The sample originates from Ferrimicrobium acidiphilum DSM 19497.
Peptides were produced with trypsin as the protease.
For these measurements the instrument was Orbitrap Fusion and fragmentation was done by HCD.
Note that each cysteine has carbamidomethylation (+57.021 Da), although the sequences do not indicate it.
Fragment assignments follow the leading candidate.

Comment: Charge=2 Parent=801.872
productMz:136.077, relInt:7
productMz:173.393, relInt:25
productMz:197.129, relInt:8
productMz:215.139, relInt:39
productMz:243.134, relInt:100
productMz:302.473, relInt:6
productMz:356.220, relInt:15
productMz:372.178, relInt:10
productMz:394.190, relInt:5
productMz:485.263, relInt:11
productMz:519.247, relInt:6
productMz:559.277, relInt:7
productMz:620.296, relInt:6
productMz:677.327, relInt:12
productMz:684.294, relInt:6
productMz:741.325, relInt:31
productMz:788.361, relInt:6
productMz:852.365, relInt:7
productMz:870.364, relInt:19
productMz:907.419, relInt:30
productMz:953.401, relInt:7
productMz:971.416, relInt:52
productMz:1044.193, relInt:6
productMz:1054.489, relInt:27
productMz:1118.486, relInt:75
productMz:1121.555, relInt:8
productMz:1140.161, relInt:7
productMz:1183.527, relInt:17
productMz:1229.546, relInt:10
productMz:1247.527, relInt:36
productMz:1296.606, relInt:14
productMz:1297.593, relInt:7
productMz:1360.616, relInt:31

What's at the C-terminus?
Residue: lysine (K).

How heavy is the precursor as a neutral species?
The value is 1601.729 Da, the product of (m/z − 1.00728) and 2.

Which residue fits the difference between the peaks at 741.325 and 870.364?
They sit 129.039 apart, and that matches glutamate (E) (residue mass 129.043).

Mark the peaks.
y6: 741.33
y7: 870.36
y8: 971.42
y9: 1118.49
y10: 1247.53
y11: 1360.62
b2: 243.13
b3: 356.22
b4: 485.26
y6-CH4SO: 677.33
y7-H2O: 852.37
y8-CH4SO: 907.42
y8-H2O: 953.40
y9-CH4SO: 1054.49
y10-CH4SO: 1183.53
y11-CH4SO: 1296.61
a2: 215.14
internal ELE: 372.18
internal ELEF: 519.25

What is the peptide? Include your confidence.
LELEFTEGM(+15.99)QFDK (0.99)

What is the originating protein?
Chaperonin GroEL (groEL2, A0A0D8FX83), residues 183 to 195.

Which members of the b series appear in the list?
b2, b3 and b4.